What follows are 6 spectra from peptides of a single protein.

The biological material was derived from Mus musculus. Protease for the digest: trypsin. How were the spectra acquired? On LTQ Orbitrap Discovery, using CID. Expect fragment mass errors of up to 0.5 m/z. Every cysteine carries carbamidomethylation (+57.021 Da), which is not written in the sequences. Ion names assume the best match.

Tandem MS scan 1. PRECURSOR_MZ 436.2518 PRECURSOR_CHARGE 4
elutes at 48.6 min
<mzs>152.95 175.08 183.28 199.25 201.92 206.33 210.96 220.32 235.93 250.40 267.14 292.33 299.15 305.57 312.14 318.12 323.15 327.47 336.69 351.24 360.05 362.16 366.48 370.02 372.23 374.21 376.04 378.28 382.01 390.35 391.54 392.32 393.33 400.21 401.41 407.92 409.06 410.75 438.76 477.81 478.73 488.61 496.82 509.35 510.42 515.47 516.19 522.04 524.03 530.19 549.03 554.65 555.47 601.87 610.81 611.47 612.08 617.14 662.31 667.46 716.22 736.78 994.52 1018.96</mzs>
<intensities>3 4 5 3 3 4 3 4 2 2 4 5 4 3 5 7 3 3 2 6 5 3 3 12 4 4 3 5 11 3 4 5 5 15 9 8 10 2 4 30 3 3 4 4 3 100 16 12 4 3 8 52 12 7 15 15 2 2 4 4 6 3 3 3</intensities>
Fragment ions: y1+ +R 175.08; y7++ 496.82; y8++ +D 554.65; y8+++ 370.02; y9++ +I 610.81; y10++ +L 667.46; y11+++ +P 477.81; y12+++ +L 515.47; b5+ 522.04; b4+ or y3-NH3+ 409.06
Sequences that fit:
- VVLPLIDQYFKNHR [almost certain]

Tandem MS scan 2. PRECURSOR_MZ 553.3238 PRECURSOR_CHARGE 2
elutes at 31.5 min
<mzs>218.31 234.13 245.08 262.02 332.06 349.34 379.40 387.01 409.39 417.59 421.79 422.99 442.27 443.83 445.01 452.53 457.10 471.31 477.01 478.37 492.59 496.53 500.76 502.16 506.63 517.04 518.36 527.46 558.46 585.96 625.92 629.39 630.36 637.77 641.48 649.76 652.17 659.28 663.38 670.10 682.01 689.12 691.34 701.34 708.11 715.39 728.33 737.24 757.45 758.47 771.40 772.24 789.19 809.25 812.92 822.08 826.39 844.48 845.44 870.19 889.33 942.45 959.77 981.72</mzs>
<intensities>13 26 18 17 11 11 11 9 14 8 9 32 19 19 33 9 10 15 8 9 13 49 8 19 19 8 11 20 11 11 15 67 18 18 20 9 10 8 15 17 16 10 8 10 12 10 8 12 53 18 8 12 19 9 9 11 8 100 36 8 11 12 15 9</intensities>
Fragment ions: y5+ 558.46; y6+ +A 629.39; y7+ +K 757.45; y7++ 379.40; y8+ +S 844.48; y8++ 422.99; y9++ +F 496.53; b2+ +NF 262.02; b4+ +SK 477.01; b7+ +AIQ 789.19; y8-H2O+ 826.39; b2-NH3+ 245.08; b3-NH3+ 332.06; b7-H2O+ 771.40; b9-NH3+ 942.45; a2+ 234.13; y4+ or b8++ 445.01; y6+ M+1 630.36; y7+ M+1 758.47; y8+ M+1 845.44
Sequences that fit:
- NFSKAIQVAK [almost certain]

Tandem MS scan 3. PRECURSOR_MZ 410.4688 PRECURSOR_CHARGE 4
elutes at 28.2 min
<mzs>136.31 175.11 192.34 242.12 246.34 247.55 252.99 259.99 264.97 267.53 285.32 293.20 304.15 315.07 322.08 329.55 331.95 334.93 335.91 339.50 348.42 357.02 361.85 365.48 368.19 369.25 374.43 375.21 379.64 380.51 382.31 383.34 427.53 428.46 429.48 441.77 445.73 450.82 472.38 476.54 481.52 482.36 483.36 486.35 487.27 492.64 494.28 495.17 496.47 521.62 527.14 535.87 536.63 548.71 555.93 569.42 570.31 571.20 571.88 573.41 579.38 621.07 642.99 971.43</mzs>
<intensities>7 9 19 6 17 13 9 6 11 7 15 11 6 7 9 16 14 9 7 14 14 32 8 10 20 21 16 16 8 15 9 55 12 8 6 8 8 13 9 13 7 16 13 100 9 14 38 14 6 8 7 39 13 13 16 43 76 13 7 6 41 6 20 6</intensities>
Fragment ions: y1+ +R 175.11; y2+ +A 246.34; y3+ +H 383.34; y3++ 192.34; y4+ +V 482.36; y5+ +S 569.42; y6++ +V 334.93; y9++ +GGA 427.53; y11++ +YE 573.41; b4+ 494.28; b8++ 450.82; b9+ +A 971.43; b9++ 486.35; b10++ +V 535.87; b11++ +S 579.38; b8-H2O++ 441.77; b11-H2O++ 570.31; y5++ or y9+++ 285.32; imm Y 136.31; b4+ M+1 495.17
Sequences that fit:
- RTVHYEGGAVSVHAR [almost certain]

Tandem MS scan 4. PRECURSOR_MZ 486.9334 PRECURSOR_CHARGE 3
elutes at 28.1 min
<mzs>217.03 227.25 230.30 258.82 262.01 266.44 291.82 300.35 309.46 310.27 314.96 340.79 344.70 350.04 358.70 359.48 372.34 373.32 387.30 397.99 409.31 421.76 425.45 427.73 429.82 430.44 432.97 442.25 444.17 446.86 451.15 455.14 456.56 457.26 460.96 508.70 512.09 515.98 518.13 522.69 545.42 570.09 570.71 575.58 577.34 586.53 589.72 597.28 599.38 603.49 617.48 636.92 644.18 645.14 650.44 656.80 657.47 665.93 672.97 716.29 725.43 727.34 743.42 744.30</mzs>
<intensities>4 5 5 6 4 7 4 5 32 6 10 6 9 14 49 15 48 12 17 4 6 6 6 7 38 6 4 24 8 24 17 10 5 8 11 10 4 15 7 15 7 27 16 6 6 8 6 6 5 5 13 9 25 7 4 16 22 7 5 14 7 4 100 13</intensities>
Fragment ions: y2+ +DK 262.01; y6+ 743.42; y6++ 372.34; y7++ +V 421.76; y10++ +GHL 575.58; y11++ +H 644.18; y11+++ 429.82; b6+ 617.48; b6++ 309.46; b7+ +V 716.29; b7++ 358.70; b12++ 656.80; y6+ M+1 744.30
Sequences that fit:
- TAHGHLVPDRIDK [almost certain]

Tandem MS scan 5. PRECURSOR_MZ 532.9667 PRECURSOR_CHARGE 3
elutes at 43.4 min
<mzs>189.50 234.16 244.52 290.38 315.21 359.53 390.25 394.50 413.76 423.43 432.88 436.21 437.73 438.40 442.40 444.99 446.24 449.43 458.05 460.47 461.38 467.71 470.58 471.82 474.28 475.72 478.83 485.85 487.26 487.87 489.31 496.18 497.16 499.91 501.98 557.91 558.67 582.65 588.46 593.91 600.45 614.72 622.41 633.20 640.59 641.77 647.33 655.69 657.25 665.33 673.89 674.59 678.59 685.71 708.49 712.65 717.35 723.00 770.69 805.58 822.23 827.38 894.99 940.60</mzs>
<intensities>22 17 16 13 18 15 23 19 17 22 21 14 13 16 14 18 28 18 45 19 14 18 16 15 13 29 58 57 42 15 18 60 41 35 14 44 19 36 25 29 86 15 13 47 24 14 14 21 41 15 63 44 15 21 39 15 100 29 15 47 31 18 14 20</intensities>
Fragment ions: y4+ 487.26; y6+ +VA 657.25; y8++ +LI 442.40; y9++ +S 485.85; y11++ +QT 600.45; y12++ +M(+15.99) 673.89; y13++ +S 717.35; y13+++ 478.83; b7+ 827.38; b8++ +I 470.58
Sequences that fit:
- YSM(+15.99)QTSLIVAALKR [almost certain]

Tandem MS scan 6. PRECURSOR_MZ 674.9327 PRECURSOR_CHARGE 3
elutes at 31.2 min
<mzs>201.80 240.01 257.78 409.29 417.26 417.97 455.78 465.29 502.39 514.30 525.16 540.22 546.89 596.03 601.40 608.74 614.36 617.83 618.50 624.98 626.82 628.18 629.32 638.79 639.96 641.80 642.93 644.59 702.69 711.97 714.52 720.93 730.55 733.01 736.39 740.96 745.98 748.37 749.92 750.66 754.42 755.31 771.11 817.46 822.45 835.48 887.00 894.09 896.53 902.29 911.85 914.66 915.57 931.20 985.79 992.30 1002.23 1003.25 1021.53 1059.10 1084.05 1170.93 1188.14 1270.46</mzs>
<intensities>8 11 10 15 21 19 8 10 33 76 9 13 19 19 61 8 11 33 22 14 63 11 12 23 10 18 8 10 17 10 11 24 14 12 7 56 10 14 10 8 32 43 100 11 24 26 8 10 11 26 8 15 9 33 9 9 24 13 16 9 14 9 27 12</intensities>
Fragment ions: y4+ 417.26; y5+ +P 514.30; y5++ 257.78; y6+ +S 601.40; y7+ +M(+15.99) 748.37; y8+ +S 835.48; y10+ +GE 1021.53; y11++ +A 546.89; y12++ +C 626.82; y14++ +M(+15.99)V 749.92; y16++ +CY 911.85; b4+ 525.16; b6+ +M(+15.99)V 771.11; b7+ +C 931.20; b8+ +A 1002.23; b12++ 711.97; b13++ +S 755.31; b16++ +PGQ 896.53; y8-H2O+ 817.46; y12-H2O++ 617.83; y14-H2O++ 740.96; b11-H2O++ 629.32; b8+ M+1 1003.25
Sequences that fit:
- SNCYM(+15.99)VCAGESM(+15.99)SPGQGR [almost certain]

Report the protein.
Ryanodine receptor 2 (Ryr2, E9Q401).